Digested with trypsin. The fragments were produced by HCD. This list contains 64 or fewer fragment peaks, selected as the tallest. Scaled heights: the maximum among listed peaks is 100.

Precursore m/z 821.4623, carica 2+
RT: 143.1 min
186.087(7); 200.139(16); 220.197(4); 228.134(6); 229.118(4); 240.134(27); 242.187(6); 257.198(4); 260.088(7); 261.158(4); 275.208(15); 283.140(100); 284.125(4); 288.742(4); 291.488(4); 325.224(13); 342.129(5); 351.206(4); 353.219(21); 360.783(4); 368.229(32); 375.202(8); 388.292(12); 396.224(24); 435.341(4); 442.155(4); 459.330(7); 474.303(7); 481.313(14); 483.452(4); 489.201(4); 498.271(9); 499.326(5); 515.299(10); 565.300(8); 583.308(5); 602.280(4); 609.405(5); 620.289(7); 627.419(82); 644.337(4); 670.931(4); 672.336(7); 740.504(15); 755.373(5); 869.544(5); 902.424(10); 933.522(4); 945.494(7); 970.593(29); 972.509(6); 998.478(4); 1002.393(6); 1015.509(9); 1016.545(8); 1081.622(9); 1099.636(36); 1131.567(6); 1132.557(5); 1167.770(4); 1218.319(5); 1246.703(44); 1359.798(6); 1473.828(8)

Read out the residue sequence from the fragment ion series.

A precursor at m/z 821.4623 with charge 2+ means a neutral mass of 1640.910 Da.

Beginning at water plus a proton (19.018), read the y ions from the C-terminus:
y2 275.208: +256.190 = a mass that would fit K + K
y3 388.292: +113.084 = L/I
y4 459.330: +71.038 = A
y6 627.419: +168.089 = a gap consistent with A + P
y7 740.504: +113.085 = L/I
y8 869.544: +129.040 = E
y9 970.593: +101.049 = T
y10 1099.636: +129.043 = E
y11 1246.703: +147.067 = F
y12 1359.798: +113.095 = L/I
y13 1473.828: +114.030 = N
Last y ion to MH+: 168.09 = a gap consistent with A + P

b series, N-terminal end first, starting from the mass of a proton (1.007):
b ion 283.140: +282.133 = an unresolved gap
b ion 396.224: +113.084 = L/I
b ion 672.336: +276.112 = a gap consistent with E + F
b ion 902.424: +230.088 = a gap consistent with E + T
b ion 1015.509: +113.085 = L/I

So far the sequence reads [168.09 Da]NLFETEL[168.089 Da]AL[256.190 Da], with masses in place of the unread parts. Any L could be I.

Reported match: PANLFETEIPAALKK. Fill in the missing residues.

PA accounts for the 168.09 gap (calc. 168.090).
PA accounts for the 168.089 gap (calc. 168.090).
KK accounts for the 256.190 gap (calc. 256.190).
The whole peptide comes to 1640.914 Da, against 1640.910 measured.

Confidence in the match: 0.99
Peaks accounted for:
| m/z | ion |
|---|---|
| 283.140 | b3 |
| 627.419 | y6 |
| 1246.703 | y11 |
| 1099.636 | y10 |
| 368.229 | a4 |
| 970.593 | y9 |
| 240.134 | int(PAA) |
| 396.224 | b4 |
| 353.219 | int(IPAA) |
| 200.139 | int(NL-CO) |
| 740.504 | y7 |
| 275.208 | y2 |
| 481.313 | int(PAALK) |
| 388.292 | y3 |
| 902.424 | b8 |
| 1015.509 | b9 |
| 1081.622 | y10-H2O |
| 1473.828 | y13 |
| 375.202 | int(NLF) |
| 186.087 | int(AN) |
| 459.330 | y4 |
| 672.336 | b6 |
| 1359.798 | y12 |
| 242.187 | int(LK) |
| 228.134 | int(NL) |
| 755.373 | b7-H2O |
| 869.544 | y8 |
| 257.198 | y2-H2O |
| 998.478 | b9-NH3 |
| 644.337 | a6 |
| 261.158 | int(LF) |